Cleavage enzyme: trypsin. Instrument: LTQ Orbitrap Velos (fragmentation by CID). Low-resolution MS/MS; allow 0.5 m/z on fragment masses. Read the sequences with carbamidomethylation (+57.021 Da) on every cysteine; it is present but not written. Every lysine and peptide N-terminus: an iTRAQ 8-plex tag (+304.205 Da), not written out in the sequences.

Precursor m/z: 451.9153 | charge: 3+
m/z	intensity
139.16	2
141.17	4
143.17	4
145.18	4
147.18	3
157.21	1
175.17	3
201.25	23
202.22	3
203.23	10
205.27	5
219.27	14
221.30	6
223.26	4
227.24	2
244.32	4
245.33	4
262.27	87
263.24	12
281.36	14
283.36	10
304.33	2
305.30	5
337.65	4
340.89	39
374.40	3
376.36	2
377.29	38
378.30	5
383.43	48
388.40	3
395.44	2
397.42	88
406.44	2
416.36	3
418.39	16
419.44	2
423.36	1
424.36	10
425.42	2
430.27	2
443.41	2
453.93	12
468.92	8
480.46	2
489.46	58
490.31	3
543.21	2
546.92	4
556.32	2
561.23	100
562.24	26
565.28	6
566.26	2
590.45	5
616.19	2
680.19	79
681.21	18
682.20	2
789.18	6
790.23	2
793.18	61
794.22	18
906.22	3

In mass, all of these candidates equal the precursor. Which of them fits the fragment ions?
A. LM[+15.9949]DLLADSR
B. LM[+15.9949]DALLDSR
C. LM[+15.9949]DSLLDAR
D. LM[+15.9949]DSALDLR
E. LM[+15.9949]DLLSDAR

Which one? A, LM[+15.9949]DLLADSR. Ion matches (b and y): 14 for A, 12 for B, 8 for C, 9 for D and 12 for E.

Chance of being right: 99%
Explained peaks:
175.17,y1
262.27,y2
377.29,y3
561.23,y5
281.36,y5^2+
337.65,y6^2+
395.44,y7^2+
468.92,y8^2+
418.39,b1
565.28,b2
283.36,b2^2+
680.19,b3
340.89,b3^2+
793.18,b4
397.42,b4^2+
453.93,b5^2+
489.46,b6^2+
546.92,b7^2+
590.45,b8^2+
543.21,y5-18
378.30,y3 isotope
419.44,b1 isotope
562.24,y5 isotope
566.26,b2 isotope
681.21,b3 isotope
794.22,b4 isotope